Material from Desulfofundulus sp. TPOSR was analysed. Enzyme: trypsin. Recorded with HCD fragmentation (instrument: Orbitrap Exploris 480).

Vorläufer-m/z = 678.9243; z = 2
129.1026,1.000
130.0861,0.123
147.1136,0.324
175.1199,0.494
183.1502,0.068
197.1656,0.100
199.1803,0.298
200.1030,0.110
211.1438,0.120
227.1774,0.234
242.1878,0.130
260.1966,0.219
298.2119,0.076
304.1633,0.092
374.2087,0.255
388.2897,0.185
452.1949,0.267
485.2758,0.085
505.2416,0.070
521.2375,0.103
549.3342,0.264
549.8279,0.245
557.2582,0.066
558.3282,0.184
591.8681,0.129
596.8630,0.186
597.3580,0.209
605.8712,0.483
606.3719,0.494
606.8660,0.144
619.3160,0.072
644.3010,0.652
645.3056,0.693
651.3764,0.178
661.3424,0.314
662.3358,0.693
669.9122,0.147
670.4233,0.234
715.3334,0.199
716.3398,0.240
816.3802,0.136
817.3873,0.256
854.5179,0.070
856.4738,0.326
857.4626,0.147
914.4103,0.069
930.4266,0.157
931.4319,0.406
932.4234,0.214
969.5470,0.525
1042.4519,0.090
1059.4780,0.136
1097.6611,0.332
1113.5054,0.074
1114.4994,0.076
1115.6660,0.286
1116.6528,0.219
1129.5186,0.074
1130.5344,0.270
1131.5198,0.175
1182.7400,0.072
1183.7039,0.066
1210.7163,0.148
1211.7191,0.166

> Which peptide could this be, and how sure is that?
- KIPRPYVDKIK [95%]

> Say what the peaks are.
m/z 147.1136: y1
m/z 260.1966: y2
m/z 388.2897: y3
m/z 1115.6660: y9
m/z 558.3282: y9^2+
m/z 242.1878: b2
m/z 854.5179: b7
m/z 969.5470: b8
m/z 485.2758: b8^2+
m/z 1097.6611: b9
m/z 549.3342: b9^2+
m/z 1210.7163: b10
m/z 605.8712: b10^2+
m/z 129.1026: y1-H2O
m/z 130.0861: y1-NH3
m/z 549.8279: y9-NH3^2+
m/z 1211.7191: y10-NH3
m/z 606.3719: y10-NH3^2+
m/z 596.8630: b10-H2O^2+
m/z 597.3580: b10-NH3^2+
m/z 1182.7400: a10
m/z 669.9122: precursor-H2O^2+
Likely interfering peptide: LLAQNTAPGGEER, charge 2, m/z 678.35; its peaks: y1 175.1199, b2 227.1774, b3 298.2119, y2 304.1633, y6 644.3010, y7 715.3334, y8 816.3802, y9 930.4266, y11 1129.5186